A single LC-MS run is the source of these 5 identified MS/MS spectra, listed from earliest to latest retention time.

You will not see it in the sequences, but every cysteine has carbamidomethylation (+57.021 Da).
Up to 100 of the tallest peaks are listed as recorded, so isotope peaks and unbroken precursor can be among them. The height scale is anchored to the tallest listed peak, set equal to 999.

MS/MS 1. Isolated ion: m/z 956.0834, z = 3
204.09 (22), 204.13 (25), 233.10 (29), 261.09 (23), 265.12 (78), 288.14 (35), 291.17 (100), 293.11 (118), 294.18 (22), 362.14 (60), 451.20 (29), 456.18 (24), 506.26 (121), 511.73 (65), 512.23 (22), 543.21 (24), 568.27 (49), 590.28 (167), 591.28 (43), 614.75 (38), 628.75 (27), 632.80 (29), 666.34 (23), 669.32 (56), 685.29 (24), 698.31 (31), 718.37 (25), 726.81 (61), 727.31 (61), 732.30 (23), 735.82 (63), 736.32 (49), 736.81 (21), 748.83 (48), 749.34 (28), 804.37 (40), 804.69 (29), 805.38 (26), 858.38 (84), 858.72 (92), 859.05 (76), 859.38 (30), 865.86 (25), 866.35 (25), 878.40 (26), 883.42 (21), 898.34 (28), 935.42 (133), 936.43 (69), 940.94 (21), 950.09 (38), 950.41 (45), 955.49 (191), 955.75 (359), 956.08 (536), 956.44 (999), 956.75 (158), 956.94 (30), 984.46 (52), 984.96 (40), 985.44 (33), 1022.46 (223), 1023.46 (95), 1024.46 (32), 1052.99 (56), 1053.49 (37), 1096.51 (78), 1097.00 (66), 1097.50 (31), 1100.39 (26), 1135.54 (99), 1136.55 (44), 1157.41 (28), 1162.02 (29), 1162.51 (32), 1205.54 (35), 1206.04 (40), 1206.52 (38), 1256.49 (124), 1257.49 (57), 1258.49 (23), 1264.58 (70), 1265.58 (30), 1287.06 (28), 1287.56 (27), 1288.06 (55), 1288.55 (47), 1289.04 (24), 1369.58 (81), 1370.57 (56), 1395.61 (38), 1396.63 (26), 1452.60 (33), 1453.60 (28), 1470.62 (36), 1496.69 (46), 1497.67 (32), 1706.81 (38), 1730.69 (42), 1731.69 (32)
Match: YEYSMSHSDGVITMEISGCKPSDSGK as its M+1 isotope
P(correct): 99%
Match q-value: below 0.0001
Source protein: non-specific serine/threonine protein kinase (PSYICH_LOCUS4557, A0A9P0CR31)
Protein positions: 8435-8460
Organism: Psylliodes chrysocephalus
Fragment annotation: 956.08 precursor^3 13C, 955.75 precursor^3, 1022.46 y10, 590.28 y6, 935.42 y9, 1256.49 b11, 293.11 b2, 291.17 y3, 1135.54 y11, 1023.46 y10 13C, 858.72 y24^3 13C, 858.38 y24^3, 1369.58 b12, 1096.51 y21^2, 265.12 a2, 859.05 y24^3 13C2, 1264.58 y12, 936.43 y9 13C, 1097.00 y21^2 13C, 511.73 y10^2, 735.82 b13^2, 727.31 b13-H2O^2 13C, 726.81 b13-H2O^2, 362.14 int. TME, 1257.49 b11 13C, 1052.99 y20^2, 1370.57 b12 13C, 1288.06 b23^2, 984.46 y19^2, 568.27 y11^2, 736.32 b13^2 13C, 748.83 y14^2, 1288.55 b23^2 13C, 1496.69 y14, 1136.55 y11 13C, 591.28 y6 13C, 1730.69 b15, 984.96 y19^2 13C, 1206.04 y23^2 13C, 1395.61 y13, 950.09 precursor-NH3^3, 1053.49 y20^2 13C, 1470.62 b13, 1205.54 y23^2, 1452.60 b13-H2O, 1162.51 y22^2 13C, 1024.46 y10 13C2, 1731.69 b15 13C, 1097.50 y21^2 13C2, 698.31 y13^2, 1265.58 y12 13C, 859.38 y24^3 13C3, 233.10 int. TM, 1162.02 y22^2, 632.80 y12^2, 1157.41 b10, 749.34 y14^2 13C, 1453.60 b13-H2O 13C, 1287.06 y24^2, 898.34 b7, 628.75 b11^2, 1287.56 y24^2 13C, 1396.63 y13 13C, 878.40 y8, 1100.39 b9, 866.35 b15^2 13C, 718.37 y7, 204.13 y2, 865.86 b15^2, 543.21 b4, 456.18 b3, 685.29 b12^2, 261.09 int. ME, 1258.49 b11 13C2, 512.23 y10^2 13C, 940.94 y18^2, 883.42 y17^2

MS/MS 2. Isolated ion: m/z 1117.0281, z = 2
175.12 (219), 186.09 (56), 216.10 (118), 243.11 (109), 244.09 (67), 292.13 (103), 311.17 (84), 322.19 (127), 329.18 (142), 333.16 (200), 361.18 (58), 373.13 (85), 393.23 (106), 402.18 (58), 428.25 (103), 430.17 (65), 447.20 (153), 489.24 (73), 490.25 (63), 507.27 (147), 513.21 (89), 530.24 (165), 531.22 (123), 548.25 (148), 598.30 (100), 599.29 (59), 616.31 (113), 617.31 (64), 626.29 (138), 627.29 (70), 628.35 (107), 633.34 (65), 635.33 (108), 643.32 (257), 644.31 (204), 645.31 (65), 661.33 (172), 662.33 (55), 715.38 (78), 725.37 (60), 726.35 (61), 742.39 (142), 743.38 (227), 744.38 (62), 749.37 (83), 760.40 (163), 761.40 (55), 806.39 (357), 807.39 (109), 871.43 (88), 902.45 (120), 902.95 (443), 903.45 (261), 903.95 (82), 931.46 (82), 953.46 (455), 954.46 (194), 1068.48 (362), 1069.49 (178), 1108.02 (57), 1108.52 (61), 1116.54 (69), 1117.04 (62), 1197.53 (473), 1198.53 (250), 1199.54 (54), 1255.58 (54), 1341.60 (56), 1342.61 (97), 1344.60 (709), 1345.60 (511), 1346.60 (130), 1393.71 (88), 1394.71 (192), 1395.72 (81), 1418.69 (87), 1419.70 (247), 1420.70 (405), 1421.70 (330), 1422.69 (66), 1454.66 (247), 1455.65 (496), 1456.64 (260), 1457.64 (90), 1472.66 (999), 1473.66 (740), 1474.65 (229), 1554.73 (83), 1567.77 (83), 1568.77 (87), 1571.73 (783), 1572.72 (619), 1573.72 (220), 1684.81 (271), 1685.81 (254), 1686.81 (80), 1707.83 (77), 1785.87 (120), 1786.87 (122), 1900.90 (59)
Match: FGQNTLVQFEDFGNQNAFR as its M+1 isotope
P(correct): 99%
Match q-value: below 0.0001
Source protein: Malic enzyme (PSYICH_LOCUS2304, A0A9P0CJJ4)
Protein positions: 306-324
Organism: Psylliodes chrysocephalus
Fragment annotation: 1472.66 y12, 1571.73 y13, 1473.66 y12 13C, 1344.60 y11, 1572.72 y13 13C, 1345.60 y11 13C, 1197.53 y10, 953.46 y8, 1068.48 y9, 806.39 y7, 1684.81 y14, 643.32 b6-H2O, 1685.81 y14 13C, 1198.53 y10 13C, 1454.66 y12-H2O, 1474.65 y12 13C2, 743.38 b7-NH3, 1573.72 y13 13C2, 175.12 y1, 644.31 b6-NH3, 333.16 b3, 954.46 y8 13C, 1069.49 y9 13C, 661.33 b6, 530.24 b5-H2O, 760.40 b7, 447.20 b4, 548.25 b5, 507.27 y4, 742.39 b7-H2O, 329.18 int. NTL, 1346.60 y11 13C2, 322.19 y2, 531.22 b5-NH3, 1786.87 y15 13C, 1785.87 y15, 216.10 int. NT, 807.39 y7 13C, 243.11 int. QN, 635.33 y5, 393.23 y3, 428.25 int. NTLV, 871.43 b8-NH3, 311.17 int. NTL-H2O, 749.37 y6, 1686.81 y14 13C2, 645.31 b6-NH3 13C, 430.17 b4-NH3, 744.38 b7-NH3 13C, 1108.52 precursor-NH3^2 13C, 1108.02 precursor-NH3^2, 186.09 int. GQ, 761.40 b7 13C, 662.33 b6 13C, 1199.54 y10 13C2

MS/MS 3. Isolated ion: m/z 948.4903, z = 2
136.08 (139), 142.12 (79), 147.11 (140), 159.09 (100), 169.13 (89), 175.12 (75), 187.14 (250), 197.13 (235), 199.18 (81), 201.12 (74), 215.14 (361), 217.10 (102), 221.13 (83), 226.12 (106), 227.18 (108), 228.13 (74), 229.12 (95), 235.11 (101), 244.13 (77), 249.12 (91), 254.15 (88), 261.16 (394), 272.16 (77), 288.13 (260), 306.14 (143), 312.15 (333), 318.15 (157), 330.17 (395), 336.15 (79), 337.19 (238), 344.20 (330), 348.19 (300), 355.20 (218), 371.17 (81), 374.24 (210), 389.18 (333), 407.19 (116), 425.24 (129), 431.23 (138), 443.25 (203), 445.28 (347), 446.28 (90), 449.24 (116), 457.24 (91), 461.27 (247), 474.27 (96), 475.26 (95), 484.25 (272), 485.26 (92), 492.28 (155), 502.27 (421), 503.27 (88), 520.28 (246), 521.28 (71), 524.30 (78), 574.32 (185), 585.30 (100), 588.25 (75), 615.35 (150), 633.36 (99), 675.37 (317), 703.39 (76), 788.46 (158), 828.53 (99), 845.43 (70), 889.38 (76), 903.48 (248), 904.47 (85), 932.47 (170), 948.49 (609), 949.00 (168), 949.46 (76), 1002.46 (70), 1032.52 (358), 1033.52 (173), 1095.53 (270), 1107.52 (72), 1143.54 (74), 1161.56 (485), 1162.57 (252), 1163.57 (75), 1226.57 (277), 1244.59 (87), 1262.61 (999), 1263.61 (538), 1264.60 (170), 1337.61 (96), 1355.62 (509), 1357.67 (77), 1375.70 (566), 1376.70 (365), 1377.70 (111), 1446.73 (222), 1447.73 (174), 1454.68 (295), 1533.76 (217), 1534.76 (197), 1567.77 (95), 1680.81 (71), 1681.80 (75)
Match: LTFSALTEEDLTEALNK as its M+1 isotope
P(correct): 99%
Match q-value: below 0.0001
Source protein: UDP-glucuronosyltransferase (PSYICH_LOCUS3482, A0A9P0G8Q3)
Protein positions: 393-409
Organism: Psylliodes chrysocephalus
Fragment annotation: 1262.61 y11, 1375.70 y12, 1263.61 y11 13C, 1161.56 y10, 502.27 b5-H2O, 330.17 int. DLT, 261.16 y2, 1376.70 y12 13C, 215.14 b2, 1032.52 y9, 445.28 y4, 312.15 int. DLT-H2O, 344.20 b3-H2O, 675.37 y6, 288.13 int. FSA-H2O, 1162.57 y10 13C, 187.14 a2, 903.48 y8, 520.28 b5, 197.13 b2-H2O, 1446.73 y13, 1533.76 y14, 374.24 y3, 1534.76 y14 13C, 574.32 y5, 1447.73 y13 13C, 1033.52 y9 13C, 788.46 y7, 318.15 int. TFS-H2O, 492.28 a5, 615.35 b6-H2O, 306.14 int. FSA, 147.11 y1, 431.23 b4-H2O, 407.19 int. TFSA, 449.24 b4, 1377.70 y12 13C2, 235.11 int. FS, 633.36 b6, 229.12 int. DL, 249.12 int. TF, 446.28 y4 13C, 254.15 int. SAL-H2O, 503.27 b5-H2O 13C, 1244.59 y11-H2O, 221.13 int. TF-CO, 336.15 int. TFS, 244.13 y2-NH3, 272.16 int. SAL, 1163.57 y10 13C2, 1143.54 y10-H2O, 201.12 int. DL-CO, 228.13 int. LN, 1107.52 b10, 521.28 b5 13C

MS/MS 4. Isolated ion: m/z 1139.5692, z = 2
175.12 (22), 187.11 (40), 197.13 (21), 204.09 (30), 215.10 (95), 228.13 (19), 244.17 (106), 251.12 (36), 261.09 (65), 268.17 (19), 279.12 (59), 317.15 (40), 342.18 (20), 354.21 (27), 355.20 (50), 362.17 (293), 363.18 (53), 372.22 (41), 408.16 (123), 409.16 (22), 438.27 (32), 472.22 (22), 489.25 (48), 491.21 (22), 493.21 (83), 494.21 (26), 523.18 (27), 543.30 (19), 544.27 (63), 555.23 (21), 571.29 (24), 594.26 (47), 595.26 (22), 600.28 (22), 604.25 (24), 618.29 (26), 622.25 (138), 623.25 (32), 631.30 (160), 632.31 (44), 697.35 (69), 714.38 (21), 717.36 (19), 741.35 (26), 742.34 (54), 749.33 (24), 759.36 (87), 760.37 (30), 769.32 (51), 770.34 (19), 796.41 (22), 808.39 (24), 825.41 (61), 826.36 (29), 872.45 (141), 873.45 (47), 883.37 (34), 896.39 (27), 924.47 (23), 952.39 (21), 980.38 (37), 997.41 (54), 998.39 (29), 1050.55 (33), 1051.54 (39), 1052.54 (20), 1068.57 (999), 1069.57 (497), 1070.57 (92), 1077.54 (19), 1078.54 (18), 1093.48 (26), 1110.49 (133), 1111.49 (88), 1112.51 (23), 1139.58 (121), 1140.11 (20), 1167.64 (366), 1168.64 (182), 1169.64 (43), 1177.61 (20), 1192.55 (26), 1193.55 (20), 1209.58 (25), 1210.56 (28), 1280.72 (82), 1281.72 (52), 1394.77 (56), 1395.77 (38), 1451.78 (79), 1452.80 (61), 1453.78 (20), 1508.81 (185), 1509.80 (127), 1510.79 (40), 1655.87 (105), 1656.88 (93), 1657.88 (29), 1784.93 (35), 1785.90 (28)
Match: DVFMEFGGNIVPVLQSGDQPK as its M+1 isotope
P(correct): 99%
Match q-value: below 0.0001
Source protein: Ankyrin (PSYICH_LOCUS1177, A0A9P0G6T4)
Protein positions: 1334-1354
Organism: Psylliodes chrysocephalus
Fragment annotation: 1068.57 y10, 1069.57 y10 13C, 1167.64 y11, 362.17 b3, 1508.81 y15, 1168.64 y11 13C, 631.30 y6, 872.45 y8, 622.25 b5, 1110.49 b10, 1509.80 y15 13C, 408.16 int. FME, 244.17 y2, 1655.87 y16, 215.10 b2, 1656.88 y16 13C, 1070.57 y10 13C2, 1111.49 b10 13C, 759.36 y7, 493.21 b4, 1280.72 y12, 1451.78 y14, 261.09 int. ME, 544.27 y5, 1452.80 y14 13C, 279.12 int. FM, 1394.77 y13, 742.34 y7-NH3, 997.41 b9, 363.18 b3 13C, 1281.72 y12 13C, 769.32 b6, 355.20 y3-NH3, 594.26 a5, 873.45 y8 13C, 632.31 y6 13C, 1169.64 y11 13C2, 372.22 y3, 187.11 a2, 1051.54 y10-NH3, 1395.77 y13 13C, 980.38 b9-NH3, 251.12 int. FM-CO, 1784.93 y17, 883.37 b8, 1050.55 y10-H2O, 438.27 int. PVLQ, 623.25 b5 13C, 760.37 y7 13C, 1657.88 y16 13C2, 354.21 y3-H2O, 1192.55 b11-NH3, 741.35 y7-H2O, 494.21 b4 13C, 604.25 b5-H2O, 409.16 int. FME 13C, 595.26 a5 13C, 197.13 int. VP, 342.18 int. GGNI, 1052.54 y10-NH3 13C, 1193.55 b11-NH3 13C, 228.13 int. NI

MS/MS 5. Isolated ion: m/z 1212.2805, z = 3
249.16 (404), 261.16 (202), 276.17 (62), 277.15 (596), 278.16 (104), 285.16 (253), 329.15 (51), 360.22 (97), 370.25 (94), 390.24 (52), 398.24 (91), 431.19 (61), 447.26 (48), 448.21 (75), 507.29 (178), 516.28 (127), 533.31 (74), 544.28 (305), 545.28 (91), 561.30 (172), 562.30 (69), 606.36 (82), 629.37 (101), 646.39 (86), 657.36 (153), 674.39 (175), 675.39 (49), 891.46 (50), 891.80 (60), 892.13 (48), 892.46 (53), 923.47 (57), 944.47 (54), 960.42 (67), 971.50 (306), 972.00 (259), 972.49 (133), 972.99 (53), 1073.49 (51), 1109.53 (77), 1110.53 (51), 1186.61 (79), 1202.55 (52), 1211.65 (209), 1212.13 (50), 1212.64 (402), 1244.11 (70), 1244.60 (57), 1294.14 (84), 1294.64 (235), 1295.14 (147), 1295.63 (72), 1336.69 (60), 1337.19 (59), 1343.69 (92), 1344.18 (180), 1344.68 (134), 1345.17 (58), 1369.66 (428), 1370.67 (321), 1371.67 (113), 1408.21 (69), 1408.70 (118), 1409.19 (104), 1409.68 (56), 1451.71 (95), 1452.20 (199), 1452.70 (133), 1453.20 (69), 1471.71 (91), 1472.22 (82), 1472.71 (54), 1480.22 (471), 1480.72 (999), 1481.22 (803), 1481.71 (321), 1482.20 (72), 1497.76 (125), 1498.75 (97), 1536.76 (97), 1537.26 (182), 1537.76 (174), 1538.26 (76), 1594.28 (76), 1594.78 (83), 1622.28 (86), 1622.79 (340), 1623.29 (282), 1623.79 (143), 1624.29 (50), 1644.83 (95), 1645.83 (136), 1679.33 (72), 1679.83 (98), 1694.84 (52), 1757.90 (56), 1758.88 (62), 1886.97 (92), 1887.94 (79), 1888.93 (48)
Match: LYIGNIGSEVTDEELIEIFKPYGETSEVFVNK as its M+2 isotope
P(correct): 99%
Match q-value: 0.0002
Source protein: Uncharacterized protein (PSYICH_LOCUS4319, A0A9P0GB91)
Protein positions: 447-478
Organism: Psylliodes chrysocephalus
Fragment annotation: 1480.72 y13-NH3, 277.15 b2, 1480.22 y26^2, 1369.66 y12, 249.16 a2, 1622.79 y29^2 13C, 1370.67 y12 13C, 1481.71 y13-NH3 13C, 544.28 b5-NH3, 1623.29 y29^2 13C2, 285.16 int. IGN, 1294.64 y22^2 13C, 261.16 y2, 1452.20 y25^2 13C, 1537.26 y27^2 13C, 1344.18 y23^2 13C, 507.29 y4, 674.39 b6, 1537.76 y27^2 13C2, 561.30 b5, 657.36 b6-NH3, 1295.14 y22^2 13C2, 1623.79 y29^2 13C3, 1645.83 y14 13C, 1344.68 y23^2 13C2, 1452.70 y25^2 13C2, 1497.76 y13, 1371.67 y12 13C2, 278.16 b2 13C, 360.22 y3, 1498.75 y13 13C, 1536.76 y27^2, 1644.83 y14, 1451.71 y25^2, 1343.69 y23^2, 1886.97 y16, 398.24 int. IGNI, 545.28 b5-NH3 13C, 1471.71 y26-NH3^2, 1622.28 y29^2, 646.39 a6, 1294.14 y22^2, 606.36 y5, 1472.22 y26-NH3^2 13C, 1109.53 y10, 1538.26 y27^2 13C3, 533.31 a5, 1295.63 y22^2 13C3, 1408.21 y24^2, 1453.20 y25^2 13C3, 276.17 int. FK, 923.47 y8, 1757.90 y15, 1472.71 y26-NH3^2 13C2, 390.24 b3, 1110.53 y10 13C, 675.39 b6 13C, 447.26 b4

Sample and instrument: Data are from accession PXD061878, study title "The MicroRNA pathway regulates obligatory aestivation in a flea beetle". Sampled organism(s): Psylliodes chrysocephalus. Whole bodies of four females pooled, urea/thiourea extraction, chloroform/methanol precipitation, trypsin digestion in RapiGest, C18 StageTip cleanup; nano-LC reversed phase on Q Exactive HF, data-dependent top-10 HCD, label-free quantification in MaxQuant. Sample conditions: material: whole body, adult females (pool of 4). Proteins were digested with trypsin. Fragment ions were generated by HCD.